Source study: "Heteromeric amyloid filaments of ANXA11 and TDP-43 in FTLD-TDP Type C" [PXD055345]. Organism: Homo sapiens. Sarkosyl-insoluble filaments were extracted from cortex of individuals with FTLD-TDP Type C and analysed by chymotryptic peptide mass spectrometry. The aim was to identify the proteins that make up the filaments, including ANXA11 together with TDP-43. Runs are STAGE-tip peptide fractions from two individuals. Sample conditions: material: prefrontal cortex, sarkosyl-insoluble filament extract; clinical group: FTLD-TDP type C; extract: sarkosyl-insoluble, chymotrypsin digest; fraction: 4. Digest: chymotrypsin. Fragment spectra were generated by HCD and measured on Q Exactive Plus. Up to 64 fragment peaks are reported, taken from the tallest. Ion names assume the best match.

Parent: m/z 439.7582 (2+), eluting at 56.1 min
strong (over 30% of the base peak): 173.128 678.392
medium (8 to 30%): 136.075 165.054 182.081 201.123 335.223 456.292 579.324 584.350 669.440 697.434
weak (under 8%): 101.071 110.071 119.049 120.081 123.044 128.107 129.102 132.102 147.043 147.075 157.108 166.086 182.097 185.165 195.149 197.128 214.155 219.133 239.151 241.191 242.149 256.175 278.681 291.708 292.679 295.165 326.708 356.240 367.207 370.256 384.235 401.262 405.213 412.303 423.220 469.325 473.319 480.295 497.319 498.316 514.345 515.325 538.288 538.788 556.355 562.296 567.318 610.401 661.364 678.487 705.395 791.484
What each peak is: 182.08 -> y1; 295.17 -> y2; 423.22 -> y3; 579.32 -> y4; 678.39 -> y5; 201.12 -> b2; 456.29 -> b4; 584.35 -> b5; 292.68 -> b5²⁺; 697.43 -> b6; 405.21 -> y3-H2O; 562.30 -> y4-NH3; 661.36 -> y5-NH3; 567.32 -> b5-NH3; 173.13 -> a2; 556.36 -> a5; 669.44 -> a6; 214.16 -> internal QL-CO; 242.15 -> internal QL; 256.18 -> internal VR; 384.24 -> internal VRQ; 497.32 -> internal LVRQ; 101.07 -> imm(Q); 136.08 -> imm(Y)
Candidate: SLVRQLY, 0.99
Modified residues: none | Cleavages seen: 5 of 6 | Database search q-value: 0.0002 | Source protein: ATP-dependent RNA helicase A (DHX9, Q08211) | Position in protein: 245-251 | Organism: Homo sapiens | Observed mass: 877.502 Da | Stretches of unproven order: S1-L2